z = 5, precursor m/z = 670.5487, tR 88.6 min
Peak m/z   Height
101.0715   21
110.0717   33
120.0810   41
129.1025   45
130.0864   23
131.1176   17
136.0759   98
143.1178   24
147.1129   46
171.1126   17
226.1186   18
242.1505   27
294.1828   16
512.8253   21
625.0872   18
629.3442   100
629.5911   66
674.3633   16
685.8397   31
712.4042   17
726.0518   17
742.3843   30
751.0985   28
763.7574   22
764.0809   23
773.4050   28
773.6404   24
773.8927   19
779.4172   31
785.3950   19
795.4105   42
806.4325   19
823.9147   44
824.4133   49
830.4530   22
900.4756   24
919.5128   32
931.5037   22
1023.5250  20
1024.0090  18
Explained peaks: 147.1129 is y1 +K | 294.1828 is y2 +F | 685.8397 is y11^2+ | 742.3843 is y12^2+ +L | 823.9147 is y13^2+ +Y | 1023.5250 is y17^2+ | 242.1505 is b2 +LQ | 795.4105 is b14^2+ | 129.1025 is y1-18 | 130.0864 is y1-17 | 779.4172 is b7-18 | 101.0715 is imm. Q | 110.0717 is imm. H | 120.0810 is imm. F | 136.0759 is imm. Y | 824.4133 is y13^2+ 13C
ID: LQQIQDARNHVSQAIYLLANRDESYQFK
Estimated confidence: 90%
Other possibilities: none found
Formula: C147H230N44O46; Calculated monoisotopic mass: 3347.7011 Da; Share of listed intensity explained: 49%; Cleavages seen: 8 of 27; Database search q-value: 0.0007; Protein: Protein rogdi homolog (Rogdi, Q3TDK6); Location: 110-137; Protein's organism: Mus musculus; Measured neutral mass: 3347.707 Da; Residues the ladder does not order: L1-Q2, Q3-V11, S12-A14, L18-Q26

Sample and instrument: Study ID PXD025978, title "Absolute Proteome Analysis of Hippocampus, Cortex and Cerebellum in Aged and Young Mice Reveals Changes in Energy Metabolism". Taxonomy: Mus musculus. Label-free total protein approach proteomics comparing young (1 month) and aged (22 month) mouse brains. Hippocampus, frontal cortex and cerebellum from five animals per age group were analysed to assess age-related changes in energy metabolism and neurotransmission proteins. Sample details: strain: C57BL/10J; extract: SDS lysate, MED FASP LysC and trypsin digest. Digestion protease: trypsin. Instrument: Q Exactive HF (fragmentation by HCD).